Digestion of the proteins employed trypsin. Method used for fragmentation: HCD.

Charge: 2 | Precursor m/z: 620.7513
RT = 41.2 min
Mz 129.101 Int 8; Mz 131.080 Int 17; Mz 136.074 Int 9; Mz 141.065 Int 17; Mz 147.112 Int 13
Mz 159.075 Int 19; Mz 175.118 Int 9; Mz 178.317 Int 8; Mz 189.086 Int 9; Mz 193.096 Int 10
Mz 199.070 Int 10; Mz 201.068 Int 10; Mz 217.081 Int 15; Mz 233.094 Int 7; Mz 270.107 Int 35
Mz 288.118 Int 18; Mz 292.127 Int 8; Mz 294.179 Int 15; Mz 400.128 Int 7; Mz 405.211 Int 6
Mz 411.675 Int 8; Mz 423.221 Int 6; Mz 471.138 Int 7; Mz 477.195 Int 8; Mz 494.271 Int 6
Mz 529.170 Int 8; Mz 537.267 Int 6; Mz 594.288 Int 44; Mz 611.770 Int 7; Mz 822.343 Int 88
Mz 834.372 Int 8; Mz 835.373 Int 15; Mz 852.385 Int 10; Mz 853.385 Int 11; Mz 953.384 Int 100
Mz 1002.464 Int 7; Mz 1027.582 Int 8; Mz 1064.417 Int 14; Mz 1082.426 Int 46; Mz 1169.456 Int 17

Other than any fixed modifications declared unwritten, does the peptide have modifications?
The answer is yes: N-ethylmaleimide on C5.

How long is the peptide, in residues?
Residues: 10.

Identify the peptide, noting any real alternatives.
* ASEMC[+125.0477]GNEFK: 99%

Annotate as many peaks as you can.
129.101 is y1-18, 131.080 is a2, 141.065 is b2-18, 147.112 is y1, 159.075 is b2, 189.086 is int. SE-28, 199.070 is int. SE-18, 217.081 is int. SE, 270.107 is b3-18, 288.118 is b3, 294.179 is y2, 400.128 is int. C[+125.0477]GN, 405.211 is y3-18, 411.675 is y6^2, 423.221 is y3, 477.195 is y7^2, 529.170 is int. C[+125.0477]GNE, 537.267 is y4, 594.288 is y5, 822.343 is y6, 953.384 is y7, 1064.417 is y8-18, 1082.426 is y8, 1169.456 is y9

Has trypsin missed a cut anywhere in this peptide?
None were missed.

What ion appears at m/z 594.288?
The signal at m/z 594.288 corresponds to y5, namely the last 5 residues (GNEFK), charge 1+.

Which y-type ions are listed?
y1, y2, y3, y4, y5, y6, y7, y8 and y9.

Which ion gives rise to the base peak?
The peak at m/z 953.384 belongs to y7, i.e. the last 7 residues (MCGNEFK), charge 1+.